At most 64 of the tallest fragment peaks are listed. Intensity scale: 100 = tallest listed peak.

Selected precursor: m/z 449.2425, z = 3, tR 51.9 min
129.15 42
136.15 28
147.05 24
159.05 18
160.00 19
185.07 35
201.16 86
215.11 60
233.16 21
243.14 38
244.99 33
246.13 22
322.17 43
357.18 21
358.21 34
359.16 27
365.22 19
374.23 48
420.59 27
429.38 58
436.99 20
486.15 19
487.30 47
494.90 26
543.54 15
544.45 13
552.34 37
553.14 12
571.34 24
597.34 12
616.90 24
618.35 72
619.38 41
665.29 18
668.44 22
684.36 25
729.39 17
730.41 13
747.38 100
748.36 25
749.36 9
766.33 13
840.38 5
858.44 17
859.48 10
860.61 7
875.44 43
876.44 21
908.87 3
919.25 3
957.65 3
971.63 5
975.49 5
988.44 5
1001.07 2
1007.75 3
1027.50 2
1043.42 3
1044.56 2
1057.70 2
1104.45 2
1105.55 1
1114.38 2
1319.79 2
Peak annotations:
147.05 → y1 +K
374.23 → y3 +AR
487.30 → y4 +L
618.35 → y5 +M
747.38 → y6 +E
875.44 → y7 +Q
988.44 → y8 +L
494.90 → y8^2+
552.34 → y9^2+ +D
616.90 → y10^2+ +E
243.14 → b2 +LE
358.21 → b3 +D
1043.42 → b9
129.15 → y1-H2O
357.18 → y3-NH3
729.39 → y6-H2O
858.44 → y7-NH3
971.63 → y8-NH3
215.11 → a2
748.36 → y6 iso1
859.48 → y7-NH3 iso1
876.44 → y7 iso1
1044.56 → b9 iso1
Best hit: LEDLQEMLARK (0.99)
Modifications: none; Chemical formula: C57H100N16O19S; Calculated monoisotopic mass: 1344.7071 Da; Precursor error: -1.1 ppm; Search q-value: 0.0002; Protein match: Kalirin (Kalrn, A2CG49); Residues whose order the peaks leave open: none

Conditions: The sample originates from Mus musculus. Sample conditions: strain: Swiss; material: brain synaptic membrane fraction; time: postnatal day 15. Cleavage enzyme: trypsin. The fragmentation method was HCD, and the measurements were made on Orbitrap Fusion. Fragment tolerance: 0.5 m/z.